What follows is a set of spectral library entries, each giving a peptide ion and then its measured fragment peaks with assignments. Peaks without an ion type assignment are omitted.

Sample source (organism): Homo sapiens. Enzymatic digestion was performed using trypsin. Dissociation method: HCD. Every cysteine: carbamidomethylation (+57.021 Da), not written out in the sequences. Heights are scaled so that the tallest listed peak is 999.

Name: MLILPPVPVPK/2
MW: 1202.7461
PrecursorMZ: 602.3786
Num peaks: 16
104.054 70 immonium M
129.102 53 y1-18
217.137 517 a2
227.175 122 internal LI
244.166 131 y2
245.132 999 b2
294.182 81 internal PPV
358.215 512 b3
367.235 334 y7(2+)
440.286 135 y4
490.302 209 internal PPVPV
636.404 93 y6
733.459 919 y7
846.537 240 y8
959.612 97 y9
960.599 67 b9
Certainty: 0.99

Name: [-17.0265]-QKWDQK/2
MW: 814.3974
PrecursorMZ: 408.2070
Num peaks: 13
129.103 957 y1-18
130.087 155 y1-17
147.114 175 y1
159.093 96 immonium W
222.124 170 b2-18
240.135 734 b2
257.162 473 y2-18
258.146 720 y2-17
275.173 523 y2
390.201 167 y3
523.233 95 b4-18
541.241 999 b4
576.278 444 y4
Certainty: 0.98